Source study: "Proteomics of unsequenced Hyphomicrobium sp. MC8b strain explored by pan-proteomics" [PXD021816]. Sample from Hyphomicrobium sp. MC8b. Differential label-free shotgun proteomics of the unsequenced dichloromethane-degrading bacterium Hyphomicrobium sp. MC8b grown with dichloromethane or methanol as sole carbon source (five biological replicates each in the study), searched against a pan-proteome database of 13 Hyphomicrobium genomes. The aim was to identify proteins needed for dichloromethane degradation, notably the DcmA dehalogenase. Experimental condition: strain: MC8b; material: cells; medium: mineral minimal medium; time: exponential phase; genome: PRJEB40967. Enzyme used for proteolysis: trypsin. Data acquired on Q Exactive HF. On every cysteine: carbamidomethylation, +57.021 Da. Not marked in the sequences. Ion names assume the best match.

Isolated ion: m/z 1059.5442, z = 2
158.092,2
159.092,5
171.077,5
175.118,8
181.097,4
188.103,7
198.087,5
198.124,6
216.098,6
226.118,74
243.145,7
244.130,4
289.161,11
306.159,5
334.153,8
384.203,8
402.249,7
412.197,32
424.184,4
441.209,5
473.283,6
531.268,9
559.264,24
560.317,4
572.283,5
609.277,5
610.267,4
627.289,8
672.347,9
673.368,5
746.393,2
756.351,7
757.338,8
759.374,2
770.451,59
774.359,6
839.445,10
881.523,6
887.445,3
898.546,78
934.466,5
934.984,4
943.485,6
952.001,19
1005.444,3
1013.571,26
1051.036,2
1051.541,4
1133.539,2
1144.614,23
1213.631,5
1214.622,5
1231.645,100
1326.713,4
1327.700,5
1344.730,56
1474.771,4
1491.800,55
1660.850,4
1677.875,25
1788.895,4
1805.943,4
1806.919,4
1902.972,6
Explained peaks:
159.092 W immonium
188.103 a2
198.087 b2-H2O
198.124 internal-PQ-CO
216.098 b2
226.118 internal-PQ
244.130 internal-DK
306.159 internal-WF-CO
334.153 internal-WF
402.249 y4
412.197 internal-PQW
424.184 b4-NH3
441.209 b4
559.264 internal-PQWF
560.317 y6
609.277 b5-H2O
610.267 b5-NH3
627.289 b5
672.347 internal-PQWFI
746.393 y14²⁺
756.351 b6-H2O
757.338 b6-NH3
770.451 y8
774.359 b6
839.445 y15²⁺
881.523 y9-NH3
887.445 b7
898.546 y9
943.485 y17-NH3²⁺
952.001 y17²⁺
1013.571 y10
1051.036 precursor-NH3²⁺
1051.541 precursor-NH3²⁺ iso1
1213.631 y12-H2O
1214.622 y12-NH3
1231.645 y12
1326.713 y13-H2O
1327.700 y13-NH3
1344.730 y13
1474.771 y14-NH3
1491.800 y14
1660.850 y15-NH3
1677.875 y15
1788.895 y16-NH3
1805.943 y16
1902.972 y17
Top hit: NTPQWFIAM[Oxidation]DKPLASGGRL, 98%
Mods: oxidation on M9; Elemental formula: C95H148N26O27S; Error: +0.5 ppm; Intensity explained: 86%; Cleavages seen: 11 of 18; Protein: Isoleucine--tRNA ligase (ileS, A0A1I7NLR8); Residues: 486-504; Stretches of unproven order: N1-T2, A8-M9, P12-L13, A14-S15, G16-L19